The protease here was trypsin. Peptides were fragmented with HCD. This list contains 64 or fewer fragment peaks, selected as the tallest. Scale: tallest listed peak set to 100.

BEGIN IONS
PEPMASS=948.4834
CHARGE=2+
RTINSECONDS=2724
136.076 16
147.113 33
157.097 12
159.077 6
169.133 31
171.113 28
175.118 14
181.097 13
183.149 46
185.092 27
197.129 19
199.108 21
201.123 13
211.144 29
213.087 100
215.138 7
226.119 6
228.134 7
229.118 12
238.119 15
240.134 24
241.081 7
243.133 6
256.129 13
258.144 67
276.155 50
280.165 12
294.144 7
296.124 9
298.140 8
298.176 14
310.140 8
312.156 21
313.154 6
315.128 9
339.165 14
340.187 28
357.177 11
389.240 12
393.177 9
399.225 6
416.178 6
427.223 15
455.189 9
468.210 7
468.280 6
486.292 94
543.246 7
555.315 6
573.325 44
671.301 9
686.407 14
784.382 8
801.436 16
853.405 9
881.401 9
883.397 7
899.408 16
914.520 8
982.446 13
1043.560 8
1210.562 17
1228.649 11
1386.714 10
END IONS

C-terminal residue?
K, that is, lysine.

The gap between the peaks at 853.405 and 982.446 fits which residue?
The gap is 129.041, which matches glutamate (E), residue mass 129.043.

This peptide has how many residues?
Number of residues: 19.

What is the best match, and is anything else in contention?
VPDPTGTGGAEIDISPIEK
Posterior probability: 99%

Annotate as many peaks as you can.
y1 (147.113); internal-SP-CO (157.097); internal-TG (159.077); a2 (169.133); internal-PT-CO (171.113); internal-PT-H2O (181.097); internal-PI-CO (183.149); internal-SP (185.092); b2 (197.129); internal-PT (199.108); internal-IS (201.123); internal-PI (211.144); internal-PD (213.087); internal-EI-CO (215.138); internal-ID (229.118); internal-PTG-H2O (238.119); internal-EI (243.133); internal-PTG (256.129); y2-H2O (258.144); y2 (276.155); internal-ISP-H2O (280.165); b3-H2O (294.144); internal-ISP (298.176); internal-PDP (310.140); b3 (312.156); internal-GGAE (315.128); internal-PIE (340.187); internal-PTGT (357.177); y3 (389.240); internal-PDPTG (468.210); y4-H2O (468.280); y4 (486.292); y5-H2O (555.315); y5 (573.325); y6 (686.407); y7 (801.436); b10 (853.405); y8 (914.520); b11 (982.446); y9 (1043.560); b13 (1210.562); y12 (1228.649); y14 (1386.714)

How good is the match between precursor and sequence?
Calc. m/z 948.4835, error -0.1 ppm.

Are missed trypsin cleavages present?
The peptide contains none.

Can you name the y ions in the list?
y1, y2, y3, y4, y5, y6, y7, y8, y9, y12 and y14.

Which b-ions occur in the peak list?
b2, b3, b10, b11 and b13.